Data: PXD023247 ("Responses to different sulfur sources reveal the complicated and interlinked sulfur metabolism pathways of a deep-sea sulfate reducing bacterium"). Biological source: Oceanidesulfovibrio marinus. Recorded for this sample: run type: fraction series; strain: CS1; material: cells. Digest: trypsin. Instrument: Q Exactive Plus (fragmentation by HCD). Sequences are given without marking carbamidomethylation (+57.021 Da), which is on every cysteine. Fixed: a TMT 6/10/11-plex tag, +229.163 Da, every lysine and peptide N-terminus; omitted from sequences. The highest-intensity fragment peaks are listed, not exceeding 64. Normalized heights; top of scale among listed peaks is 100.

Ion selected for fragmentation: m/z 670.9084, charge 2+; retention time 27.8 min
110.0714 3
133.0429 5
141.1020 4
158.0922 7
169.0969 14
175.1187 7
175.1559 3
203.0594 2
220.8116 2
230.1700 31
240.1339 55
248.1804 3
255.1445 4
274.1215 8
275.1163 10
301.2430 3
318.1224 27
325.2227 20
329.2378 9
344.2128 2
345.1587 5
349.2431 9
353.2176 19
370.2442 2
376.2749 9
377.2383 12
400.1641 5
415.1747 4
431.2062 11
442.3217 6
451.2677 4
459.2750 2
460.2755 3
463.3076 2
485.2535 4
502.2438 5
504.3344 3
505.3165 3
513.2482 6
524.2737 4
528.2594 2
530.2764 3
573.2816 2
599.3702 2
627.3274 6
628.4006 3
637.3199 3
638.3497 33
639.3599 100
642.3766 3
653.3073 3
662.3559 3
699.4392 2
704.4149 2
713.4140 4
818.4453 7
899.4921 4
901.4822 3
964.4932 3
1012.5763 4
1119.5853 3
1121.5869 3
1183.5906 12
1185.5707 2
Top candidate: VIWAHEK
Match confidence: 90%
PTMs: only the fixed ones; Elemental formula: C58[13C]8H103N13[15N]2O14; Error: +0.3 ppm; Share of listed intensity explained: 15%; Backbone bonds with an ion: 6 of 6; Protein match: DUF1385 domain-containing protein (DQK91_21670, A0A6P1ZB33); Position in protein: 159-165; Precursor neutral mass: 1339.802 Da
Marked peaks: 230.1700 [whole tag], 376.2749 [y(1)], 329.2378 [b(1)], 442.3217 [b(2)], 899.4921 [y(5)], 1012.5763 [y(6)], 713.4140 [y(4)], 301.2430 [a(1)], 505.3165 [y(2)], 110.0714 [immonium H], 628.4006 [b(3)], 642.3766 [y(3)], 699.4392 [b(4)]